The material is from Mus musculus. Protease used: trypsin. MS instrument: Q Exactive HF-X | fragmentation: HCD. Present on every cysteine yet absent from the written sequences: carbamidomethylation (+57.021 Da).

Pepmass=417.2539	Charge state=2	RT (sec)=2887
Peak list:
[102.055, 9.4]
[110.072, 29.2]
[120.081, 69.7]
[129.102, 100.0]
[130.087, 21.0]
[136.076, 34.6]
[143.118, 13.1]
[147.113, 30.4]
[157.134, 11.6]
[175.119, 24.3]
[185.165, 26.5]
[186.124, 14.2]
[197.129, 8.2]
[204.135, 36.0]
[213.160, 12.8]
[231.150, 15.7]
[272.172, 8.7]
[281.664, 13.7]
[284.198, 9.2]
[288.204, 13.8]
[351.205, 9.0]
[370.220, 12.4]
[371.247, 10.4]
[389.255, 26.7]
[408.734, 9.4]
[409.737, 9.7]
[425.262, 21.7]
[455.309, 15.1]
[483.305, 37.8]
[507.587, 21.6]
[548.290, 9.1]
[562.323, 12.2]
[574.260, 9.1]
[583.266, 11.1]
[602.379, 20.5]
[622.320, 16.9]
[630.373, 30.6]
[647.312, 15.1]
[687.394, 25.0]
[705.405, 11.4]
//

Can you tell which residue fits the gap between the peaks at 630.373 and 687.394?
The two peaks differ by 57.021; this matches glycine (G), residue mass 57.021.

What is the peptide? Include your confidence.
1. RVNLFGK (confidence 0.95)

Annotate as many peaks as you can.
147.113 y1
204.135 y2
351.205 y3
370.220 b3
483.305 b4
630.373 b5
687.394 b6
129.102 y1-H2O
130.087 y1-NH3
186.124 y2-H2O
455.309 a4
602.379 a5
120.081 immonium F